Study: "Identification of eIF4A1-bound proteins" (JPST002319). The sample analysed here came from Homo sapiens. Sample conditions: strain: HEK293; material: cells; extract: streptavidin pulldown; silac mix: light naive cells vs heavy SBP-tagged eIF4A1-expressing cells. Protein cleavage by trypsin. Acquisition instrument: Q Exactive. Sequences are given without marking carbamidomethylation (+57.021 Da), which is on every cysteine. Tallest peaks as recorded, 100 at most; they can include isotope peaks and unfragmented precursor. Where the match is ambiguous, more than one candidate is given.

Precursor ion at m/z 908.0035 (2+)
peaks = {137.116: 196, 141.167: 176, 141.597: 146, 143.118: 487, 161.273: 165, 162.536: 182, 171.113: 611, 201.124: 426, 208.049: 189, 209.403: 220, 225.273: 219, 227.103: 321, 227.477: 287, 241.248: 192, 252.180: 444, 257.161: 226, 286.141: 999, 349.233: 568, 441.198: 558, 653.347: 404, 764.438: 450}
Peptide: GLDIPEVDLVIQSSPPK[+8.0142]
Certainty: likely
Close rivals: none
Peak assignments:
| m/z | ion |
|---|---|
| 137.116 | y1-H2O |
| 143.118 | a2 |
| 171.113 | b2 |
| 227.103 | internal PE |
| 252.180 | y2 |
| 286.141 | b3 |
| 349.233 | y3 |
| 441.198 | internal PEVD |
| 653.347 | internal PEVDLV |
| 764.438 | y7 |